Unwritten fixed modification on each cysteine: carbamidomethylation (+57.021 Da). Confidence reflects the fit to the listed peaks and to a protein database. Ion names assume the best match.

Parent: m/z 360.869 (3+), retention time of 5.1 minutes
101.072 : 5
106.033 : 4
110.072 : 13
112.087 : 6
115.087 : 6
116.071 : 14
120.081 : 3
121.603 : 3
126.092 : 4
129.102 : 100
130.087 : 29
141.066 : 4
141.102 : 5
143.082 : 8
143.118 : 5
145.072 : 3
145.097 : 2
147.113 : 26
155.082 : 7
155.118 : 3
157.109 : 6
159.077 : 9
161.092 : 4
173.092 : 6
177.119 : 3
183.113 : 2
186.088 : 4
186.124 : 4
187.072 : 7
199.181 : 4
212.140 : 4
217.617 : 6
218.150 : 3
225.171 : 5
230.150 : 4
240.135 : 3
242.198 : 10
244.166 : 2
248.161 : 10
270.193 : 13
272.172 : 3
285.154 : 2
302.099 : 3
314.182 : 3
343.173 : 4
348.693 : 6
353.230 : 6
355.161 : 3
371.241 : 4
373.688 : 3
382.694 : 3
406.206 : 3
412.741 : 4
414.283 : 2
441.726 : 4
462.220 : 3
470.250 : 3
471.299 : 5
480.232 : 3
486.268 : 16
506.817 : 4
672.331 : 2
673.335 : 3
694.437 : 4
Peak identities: y1+ = 147.113; y2+ = 218.150; b2+ = 187.072; b3+ = 343.173; b4+ = 480.232; b7++ = 382.694; y1-H2O+ = 129.102; y1-NH3+ = 130.087; b4-H2O+ = 462.220; b7-H2O++ = 373.688; a2+ = 159.077; int. VGQ = 285.154; Imm-Q = 101.072; Imm-H = 110.072; Imm-R-NH3 = 112.087
Shortlist: {"EGRHVGQVAK": "99%"}
Modified residues: none; Molecular formula: C45H77N17O14; Explained intensity: 48%; Backbone bonds with an ion: 6 of 9; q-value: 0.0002

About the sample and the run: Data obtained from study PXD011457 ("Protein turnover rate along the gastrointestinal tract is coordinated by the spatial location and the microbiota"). The specimen is from Mus musculus. Digest: trypsin. Tandem mass spectra were obtained by HCD.